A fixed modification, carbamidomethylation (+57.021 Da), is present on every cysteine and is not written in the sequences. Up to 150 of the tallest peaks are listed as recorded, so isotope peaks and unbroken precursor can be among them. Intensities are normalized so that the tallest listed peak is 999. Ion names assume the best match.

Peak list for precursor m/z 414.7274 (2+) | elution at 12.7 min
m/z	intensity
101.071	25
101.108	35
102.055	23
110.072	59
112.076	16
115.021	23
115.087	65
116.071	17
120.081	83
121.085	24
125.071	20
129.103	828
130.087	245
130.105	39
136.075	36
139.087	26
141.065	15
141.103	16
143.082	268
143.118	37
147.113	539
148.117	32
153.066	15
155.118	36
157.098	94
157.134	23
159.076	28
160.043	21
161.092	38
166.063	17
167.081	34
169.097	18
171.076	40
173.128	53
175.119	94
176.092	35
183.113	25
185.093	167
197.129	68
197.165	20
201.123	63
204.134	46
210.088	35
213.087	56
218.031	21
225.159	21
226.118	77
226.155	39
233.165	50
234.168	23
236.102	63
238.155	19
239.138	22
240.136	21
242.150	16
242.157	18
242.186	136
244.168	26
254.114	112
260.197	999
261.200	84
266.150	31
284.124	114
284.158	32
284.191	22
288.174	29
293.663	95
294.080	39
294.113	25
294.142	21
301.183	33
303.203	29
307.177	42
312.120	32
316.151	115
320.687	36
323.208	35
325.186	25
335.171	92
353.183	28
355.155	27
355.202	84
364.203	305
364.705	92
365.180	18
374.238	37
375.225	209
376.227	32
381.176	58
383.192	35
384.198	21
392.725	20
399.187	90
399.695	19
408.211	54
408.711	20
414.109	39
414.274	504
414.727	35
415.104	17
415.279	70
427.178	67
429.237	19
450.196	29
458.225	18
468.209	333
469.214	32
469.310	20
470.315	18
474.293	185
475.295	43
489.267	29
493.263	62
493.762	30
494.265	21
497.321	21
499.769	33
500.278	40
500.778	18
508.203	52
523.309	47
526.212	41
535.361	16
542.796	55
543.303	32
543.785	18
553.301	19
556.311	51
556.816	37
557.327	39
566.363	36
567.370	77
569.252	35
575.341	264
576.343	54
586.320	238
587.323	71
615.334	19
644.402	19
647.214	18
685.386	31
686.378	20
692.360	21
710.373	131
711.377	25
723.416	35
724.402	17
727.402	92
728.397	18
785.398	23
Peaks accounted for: 147.113 (y1 +K), 260.197 (y2 +I), 375.225 (y3 +D), 474.293 (y4 +V), 686.378 (y6 +PD), 143.082 (b1 +[+43.0058]-V), 240.136 (b2 +P), 569.252 (b5 +DVD), 129.103 (y1-H2O), 130.087 (y1-NH3), 242.186 (y2-H2O), 115.087 (a1), 414.727 (prec 2+), 101.108 (immonium K), 130.105 (y1-H2O isotope), 148.117 (y1 isotope), 261.200 (y2 isotope), 376.227 (y3 isotope), 475.295 (y4 isotope)
Likeliest peptide: [+43.0058]-VPDVDIK (good)
Molecular formula: C36H61N9O13
Theoretical neutral mass: 827.4389 Da
Cleavages seen: 6 of 6
Observed mass: 827.440 Da
Stretches of unproven order: none

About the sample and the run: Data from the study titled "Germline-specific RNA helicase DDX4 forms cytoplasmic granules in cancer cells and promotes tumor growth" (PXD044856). The sample was taken from Homo sapiens. Sample conditions: treatment: anti-DDX4 immunoprecipitation; extract: immunoprecipitate. Enzyme used for proteolysis: trypsin. Spectra from LTQ Orbitrap Elite, fragmentation method HCD.